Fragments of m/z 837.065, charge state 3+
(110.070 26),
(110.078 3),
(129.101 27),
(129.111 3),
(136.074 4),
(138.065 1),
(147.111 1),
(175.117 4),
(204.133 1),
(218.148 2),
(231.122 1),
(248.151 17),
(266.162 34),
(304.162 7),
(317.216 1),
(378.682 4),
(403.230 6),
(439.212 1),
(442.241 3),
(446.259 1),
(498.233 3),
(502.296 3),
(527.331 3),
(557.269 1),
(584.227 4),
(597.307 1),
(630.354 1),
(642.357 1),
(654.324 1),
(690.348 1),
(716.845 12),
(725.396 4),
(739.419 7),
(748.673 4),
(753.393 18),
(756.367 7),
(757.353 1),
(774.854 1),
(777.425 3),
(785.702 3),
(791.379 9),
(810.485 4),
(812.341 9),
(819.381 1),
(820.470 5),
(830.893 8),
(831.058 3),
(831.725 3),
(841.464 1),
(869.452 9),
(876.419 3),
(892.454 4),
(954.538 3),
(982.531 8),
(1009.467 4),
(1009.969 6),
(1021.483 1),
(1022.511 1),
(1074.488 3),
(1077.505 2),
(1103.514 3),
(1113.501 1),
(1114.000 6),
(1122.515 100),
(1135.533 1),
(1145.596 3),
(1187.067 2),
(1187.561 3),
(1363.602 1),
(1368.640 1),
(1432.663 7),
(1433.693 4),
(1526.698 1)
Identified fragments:
175.117  y(1) +R
304.162  y(2) +E
690.348  y(5) +TRE
876.419  y(7) +GE
716.845  y(12)++
830.893  y(14)++ +ID
1009.467  y(17)++ +NQD
1122.515  y(19)++ +PE
791.379  y(20)+++ +K
266.162  b(2) +HK
1077.505  b(9)
1103.514  b(19)++
1113.501  y(19)-H2O++
1114.000  y(19)-NH3++
248.151  b(2)-H2O
831.058  parent-H2O+++
110.070  immonium H
1009.969  y(17)++ iso1
Putative IDs:
1. HKPENQDIDWGALEGETREER (prob. 90%)
Modified residues: none; Protein: Plastin-2 (LCP1, P13796); Taxon: Homo sapiens

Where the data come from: Origin (species): Homo sapiens. Spectra were acquired by HCD fragmentation.